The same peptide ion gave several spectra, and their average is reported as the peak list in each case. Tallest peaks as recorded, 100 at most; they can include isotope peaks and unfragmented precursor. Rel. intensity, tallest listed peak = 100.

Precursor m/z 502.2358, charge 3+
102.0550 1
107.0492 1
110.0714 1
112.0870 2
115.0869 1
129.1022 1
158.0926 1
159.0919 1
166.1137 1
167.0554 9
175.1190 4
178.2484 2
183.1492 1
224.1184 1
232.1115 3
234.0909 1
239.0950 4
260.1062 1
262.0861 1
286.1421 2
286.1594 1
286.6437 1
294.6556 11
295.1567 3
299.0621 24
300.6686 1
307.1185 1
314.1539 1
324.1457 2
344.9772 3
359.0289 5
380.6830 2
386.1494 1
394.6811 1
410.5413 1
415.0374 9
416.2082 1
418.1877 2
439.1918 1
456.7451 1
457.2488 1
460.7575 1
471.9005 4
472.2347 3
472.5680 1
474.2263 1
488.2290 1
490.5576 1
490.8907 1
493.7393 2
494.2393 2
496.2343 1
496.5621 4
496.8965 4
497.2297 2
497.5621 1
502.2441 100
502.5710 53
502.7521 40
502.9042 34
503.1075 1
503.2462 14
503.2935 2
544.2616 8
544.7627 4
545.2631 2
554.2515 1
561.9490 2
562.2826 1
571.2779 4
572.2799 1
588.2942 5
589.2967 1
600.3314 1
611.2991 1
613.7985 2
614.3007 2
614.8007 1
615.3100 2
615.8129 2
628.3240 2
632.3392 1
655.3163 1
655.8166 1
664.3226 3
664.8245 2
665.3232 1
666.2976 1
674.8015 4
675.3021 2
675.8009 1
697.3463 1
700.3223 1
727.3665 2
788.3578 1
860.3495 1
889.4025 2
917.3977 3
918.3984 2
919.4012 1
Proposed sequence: C[Carbamidomethyl]TRPIC[Carbamidomethyl]EPC[Carbamidomethyl]RR
Reliability: 99%
Not ruled out: none
Chemical formula: C58H101N23O18S3
Explained intensity: 64%
Peak labels: 102.06 [immonium E], 112.09 [immonium R-NH3], 158.09 [y1-NH3], 166.11 [y2 2+], 175.12 [y1], 234.09 [a2], 262.09 [b2], 286.14 [y4-NH3 2+], 286.64 [y4-NH3 2+ iso1], 294.66 [y4 2+], 295.16 [y4 2+ iso1], 394.68 [b6 2+], 418.19 [b3], 439.19 [y6 2+], 474.23 [y3-NH3], 496.23 [p-H2O 3+], 496.56 [p-NH3 3+], 496.90 [p-NH3 3+ iso1], 497.23 [p-NH3 3+ iso2], 497.56 [p-NH3 3+ iso3], 502.24 [p 3+], 502.57 [p 3+ iso1], 502.90 [p 3+ iso2], 503.25 [p 3+ iso3], 544.26 [y8 2+], 544.76 [y8 2+ iso1], 545.26 [y8 2+ iso2], 571.28 [y4-NH3], 572.28 [y4-NH3 iso1], 600.33 [a5], 611.30 [b5-NH3], 613.80 [y9-NH3 2+], 614.30 [y9-NH3 2+ iso1], 614.80 [y9-NH3 2+ iso2], 628.32 [b5], 664.32 [y10-NH3 2+], 664.82 [y10-NH3 2+ iso1], 665.32 [y10-NH3 2+ iso2], 700.32 [y5-NH3], 788.36 [b6], 860.35 [y6-NH3], 889.40 [a7], 917.40 [b7], 918.40 [b7 iso1], 919.40 [b7 iso2]

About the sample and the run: Species of origin: Homo sapiens. Peptides were fragmented with HCD.